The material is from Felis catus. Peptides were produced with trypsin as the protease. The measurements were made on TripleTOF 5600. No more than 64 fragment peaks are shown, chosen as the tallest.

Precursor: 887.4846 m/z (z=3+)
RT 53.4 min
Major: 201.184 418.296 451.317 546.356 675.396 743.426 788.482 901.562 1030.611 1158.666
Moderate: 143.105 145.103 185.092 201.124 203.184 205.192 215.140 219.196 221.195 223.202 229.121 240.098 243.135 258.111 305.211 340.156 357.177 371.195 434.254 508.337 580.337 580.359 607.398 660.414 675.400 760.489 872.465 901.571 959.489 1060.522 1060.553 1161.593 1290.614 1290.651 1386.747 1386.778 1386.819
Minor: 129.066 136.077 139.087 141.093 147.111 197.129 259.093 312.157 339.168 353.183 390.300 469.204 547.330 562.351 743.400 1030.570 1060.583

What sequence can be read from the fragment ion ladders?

The uncharged mass of the precursor at m/z 887.4846 (3+) is 2659.432 Da.

We read the y series from the C-terminus, starting from water plus a proton (19.018):
y1 451.317: +432.299 = K(+304.21)
y2 580.359: +129.042 = E
y3 743.426: +163.067 = Y
y4 872.465: +129.039 = E
y5 959.489: +87.024 = S
y6 1060.553: +101.064 = T
y7 1161.593: +101.040 = T
Last y ion to whole peptide (MH+): 1498.85 = an open gap

b ladder, starting at 1.007 for a proton, read from the N-terminus:
b1 418.296: +417.289 = L/I with the terminal +304.21
b2 546.356: +128.060 = Q
b3 675.396: +129.040 = E
b4 788.482: +113.086 = L/I
b5 901.562: +113.080 = L/I
b6 1030.611: +129.049 = E
b7 1158.666: +128.055 = Q
b9 1386.778: +228.112 = a gap that may be D + L/I, or E + V, or M + P (this step gives no order)

Between the cleavages of b 1386.778 and y 1161.593, by the precursor mass: 113.08 = L/I

That gives (itraq8)-LQELLEQ(228.112 Da)LTTSEYEK(itraq8); these steps do not settle the rest. L = Leu or Ile.

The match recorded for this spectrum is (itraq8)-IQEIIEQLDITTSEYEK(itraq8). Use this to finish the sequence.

The gap of 228.112 is LD, calculated 228.111.
Whole peptide: calculated 2659.442 Da, measured 2659.432.

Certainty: secure
Assigned peaks: b4 (788.48), b3 (675.40), b5 (901.56), b1 (418.30), b6 (1030.61), y1 (451.32), b2 (546.36), y3 (743.43), b7 (1158.67), b9 (1386.78), y2 (580.36), y5 (959.49), y4 (872.47), whole tag (305.21), y7 (1161.59), int. QEI (371.20), y6 (1060.55), int. EI (243.14), int. QLD (357.18), a4 (760.49), int. IT (215.14), a1 (390.30), int. QEI-H2O (353.18), int. IT-H2O (197.13), imm(Y) (136.08), y2-H2O (562.35)